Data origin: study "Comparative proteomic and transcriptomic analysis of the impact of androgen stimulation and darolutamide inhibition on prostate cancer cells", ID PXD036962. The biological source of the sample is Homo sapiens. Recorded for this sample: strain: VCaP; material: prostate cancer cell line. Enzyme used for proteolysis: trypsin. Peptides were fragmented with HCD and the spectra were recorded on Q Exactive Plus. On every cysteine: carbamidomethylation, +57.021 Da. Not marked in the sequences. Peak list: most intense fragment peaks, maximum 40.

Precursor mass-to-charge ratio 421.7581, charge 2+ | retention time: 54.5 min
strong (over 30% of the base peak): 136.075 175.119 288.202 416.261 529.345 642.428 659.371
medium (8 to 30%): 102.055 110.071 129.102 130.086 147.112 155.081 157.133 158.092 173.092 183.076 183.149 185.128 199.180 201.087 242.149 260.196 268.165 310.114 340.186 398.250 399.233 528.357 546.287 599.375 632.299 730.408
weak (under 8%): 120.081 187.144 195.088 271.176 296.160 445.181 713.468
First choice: EALIQLR
Match confidence: 99%
PTMs: none
Molecular formula: C37H67N11O11
Monoisotopic mass: 841.5022 Da
Precursor mass error: -0.6 ppm
Intensity explained: 60%
Observed mass: 841.502 Da
Interpreted peaks: 175.119 is y1+ | 288.202 is y2+ | 416.261 is y3+ | 529.345 is y4+ | 642.428 is y5+ | 713.468 is y6+ | 201.087 is b2+ | 158.092 is y1-NH3+ | 271.176 is y2-NH3+ | 398.250 is y3-H2O+ | 399.233 is y3-NH3+ | 183.076 is b2-H2O+ | 296.160 is b3-H2O+ | 102.055 is a1+ | 173.092 is a2+ | 157.133 is int(AL-CO) | 185.128 is int(AL) | 242.149 is int(IQ)